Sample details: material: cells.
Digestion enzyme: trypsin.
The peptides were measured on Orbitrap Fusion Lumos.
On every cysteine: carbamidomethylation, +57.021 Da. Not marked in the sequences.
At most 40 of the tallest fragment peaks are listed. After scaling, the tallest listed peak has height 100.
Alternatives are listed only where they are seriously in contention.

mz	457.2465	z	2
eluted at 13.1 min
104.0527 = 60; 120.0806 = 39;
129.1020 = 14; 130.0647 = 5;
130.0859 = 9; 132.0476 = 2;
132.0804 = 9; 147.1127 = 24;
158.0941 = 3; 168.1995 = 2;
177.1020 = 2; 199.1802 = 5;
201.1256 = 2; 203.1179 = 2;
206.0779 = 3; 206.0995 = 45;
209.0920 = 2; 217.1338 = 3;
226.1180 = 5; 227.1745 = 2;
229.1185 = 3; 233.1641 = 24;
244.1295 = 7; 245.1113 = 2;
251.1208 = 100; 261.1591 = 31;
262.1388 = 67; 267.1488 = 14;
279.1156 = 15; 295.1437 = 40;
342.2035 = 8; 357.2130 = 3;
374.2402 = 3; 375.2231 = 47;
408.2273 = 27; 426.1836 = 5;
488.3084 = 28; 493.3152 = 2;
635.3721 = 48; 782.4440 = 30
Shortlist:
1. MFFLIDK (0.99)
Monoisotopic mass: 912.4779 Da | Mass error: +0.6 ppm | Matched intensity: 88% | Measured neutral mass: 912.478 Da | Stretches of unproven order: none
Matched peaks:
104.0527 = 60 <immonium M>; 120.0806 = 39 <immonium F>;
129.1020 = 14 <y1-18>; 130.0647 = 5 <none>;
130.0859 = 9 <y1-17>; 132.0476 = 2 <none>;
132.0804 = 9 <none>; 147.1127 = 24 <y1>;
158.0941 = 3 <none>; 168.1995 = 2 <none>;
177.1020 = 2 <none>; 199.1802 = 5 <int LI-28>;
201.1256 = 2 <none>; 203.1179 = 2 <none>;
206.0779 = 3 <none>; 206.0995 = 45 <none>;
209.0920 = 2 <none>; 217.1338 = 3 <none>;
226.1180 = 5 <none>; 227.1745 = 2 <int LI>;
229.1185 = 3 <int ID>; 233.1641 = 24 <int FL-28>;
244.1295 = 7 <y2-18>; 245.1113 = 2 <y2-17>;
251.1208 = 100 <a2>; 261.1591 = 31 <int FL>;
262.1388 = 67 <y2>; 267.1488 = 14 <int FF-28>;
279.1156 = 15 <b2>; 295.1437 = 40 <int FF>;
342.2035 = 8 <int LID>; 357.2130 = 3 <y3-18>;
374.2402 = 3 <int FLI>; 375.2231 = 47 <y3>;
408.2273 = 27 <int FFL>; 426.1836 = 5 <b3>;
488.3084 = 28 <y4>; 493.3152 = 2 <none>;
635.3721 = 48 <y5>; 782.4440 = 30 <y6>